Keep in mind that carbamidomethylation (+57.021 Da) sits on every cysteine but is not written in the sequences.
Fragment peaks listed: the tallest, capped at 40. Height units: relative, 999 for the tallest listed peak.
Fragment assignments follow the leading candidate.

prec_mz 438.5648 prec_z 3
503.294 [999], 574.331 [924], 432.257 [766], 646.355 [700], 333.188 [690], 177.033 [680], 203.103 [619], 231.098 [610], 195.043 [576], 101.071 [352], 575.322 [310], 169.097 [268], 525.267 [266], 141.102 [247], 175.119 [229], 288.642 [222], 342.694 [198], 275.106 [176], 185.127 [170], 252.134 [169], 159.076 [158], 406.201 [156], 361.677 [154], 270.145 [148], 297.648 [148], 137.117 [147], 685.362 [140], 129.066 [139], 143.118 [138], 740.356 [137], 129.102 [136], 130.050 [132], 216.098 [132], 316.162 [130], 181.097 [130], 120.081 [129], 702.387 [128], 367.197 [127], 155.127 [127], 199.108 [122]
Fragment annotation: 101.07 = imm(Q), 141.10 = a2, 159.08 = int AS, 169.10 = b2, 175.12 = y1, 181.10 = int PT-H2O, 199.11 = int PT, 216.10 = int SQ, 252.13 = int APT-H2O, 270.15 = int APT, 316.16 = y3-NH3, 333.19 = y3, 342.69 = y7-H2O^2+, 367.20 = b4, 432.26 = y4, 503.29 = y5, 525.27 = b6, 574.33 = y6, 685.36 = y7-NH3, 702.39 = y7, 740.36 = b8
Call: PAPTASSQAAVSAR
Confidence: confident
Elemental formula: C54H92N18O20
Calculated monoisotopic mass: 1312.6735 Da
Precursor mass error: -0.7 ppm
From protein: Syntaxin-binding protein 2 (STXBP2, Q15833)
Residues the ladder does not order: P1-A2, P3-T4, A5-S6, S12-A13

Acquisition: Sample from Homo sapiens. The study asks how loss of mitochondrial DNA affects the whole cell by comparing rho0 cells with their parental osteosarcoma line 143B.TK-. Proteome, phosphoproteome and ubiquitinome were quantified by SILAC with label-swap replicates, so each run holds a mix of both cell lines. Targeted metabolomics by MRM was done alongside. Note that fragmentation was by HCD.